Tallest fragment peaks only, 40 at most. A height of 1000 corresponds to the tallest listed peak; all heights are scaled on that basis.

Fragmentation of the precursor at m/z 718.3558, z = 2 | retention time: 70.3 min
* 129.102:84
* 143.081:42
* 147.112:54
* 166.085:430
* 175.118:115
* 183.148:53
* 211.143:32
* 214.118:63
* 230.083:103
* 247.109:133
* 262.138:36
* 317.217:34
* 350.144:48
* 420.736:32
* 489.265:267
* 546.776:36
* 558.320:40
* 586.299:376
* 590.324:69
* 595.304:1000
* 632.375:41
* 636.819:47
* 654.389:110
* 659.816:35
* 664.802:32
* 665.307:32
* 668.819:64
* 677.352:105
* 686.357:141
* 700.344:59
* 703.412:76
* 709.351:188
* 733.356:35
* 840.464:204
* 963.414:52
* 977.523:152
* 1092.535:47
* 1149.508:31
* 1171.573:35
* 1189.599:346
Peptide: VM(ox)PN(deam)HHLSQTVR
Conf.: 99%
PTMs: oxidation on M2 and deamidation on N4
Matched intensity: 68%
Bond coverage: 8 of 11
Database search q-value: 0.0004
Measured neutral mass: 1434.697 Da
Order taken from the database: S8-V11
Fragment matches:
175.12	y1
247.11	b2
350.14	int(PN(deam)H)
420.74	y7^2
489.27	y8^2
546.78	y9^2
586.30	y10-H2O^2
590.32	y5
595.30	y10^2
636.82	y11-CH4SO^2
659.82	y11-H2O^2
668.82	y11^2
686.36	p-CH4SO^2
703.41	y6
709.35	p-H2O^2
840.46	y7
977.52	y8
1189.60	y10

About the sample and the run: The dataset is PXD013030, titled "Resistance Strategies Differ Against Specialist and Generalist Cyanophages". The study examines how naturally resistant marine Synechococcus cyanobacteria resist infection by specialist and generalist cyanophages, and whether resistance acts outside the cell (blocking entry) or inside it (arrest during infection). Proteomics was run on cyanobacterial cultures infected with cyanophages, plus an uninfected culture. Recorded for this sample: organism: Synechococcus; treatment: cyanophage infection. The protease used was trypsin. The instrument was Q Exactive, and the fragmentation method was HCD.